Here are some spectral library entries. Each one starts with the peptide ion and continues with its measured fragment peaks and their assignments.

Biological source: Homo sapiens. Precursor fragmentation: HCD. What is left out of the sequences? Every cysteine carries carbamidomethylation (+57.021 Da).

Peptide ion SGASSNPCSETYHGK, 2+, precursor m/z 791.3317
127.087/879
129.102/860 y1-18
145.061/1936 b2
157.061/712
171.077/955
175.119/1036
204.134/1732 y2
216.098/2617 b3
240.098/769
258.091/1045
258.108/1918
285.119/1177 b4-18
303.130/1209 b4
315.130/3159
337.114/695
341.193/3382 y3
354.141/951
355.125/721
372.152/954 b5-18
415.700/1230
435.202/709
469.168/890
474.165/707 int PCSE
486.193/704 b6-18
504.256/1015 y4
539.734/2994 y9^2
605.304/1434 y5
629.313/733
766.409/906
821.396/2065
830.411/1520
847.358/773
875.354/1312
950.393/745
981.434/1447
1060.480/953
1078.375/1578
1078.492/10000
1192.543/1086
1279.581/780
Match probability: 0.99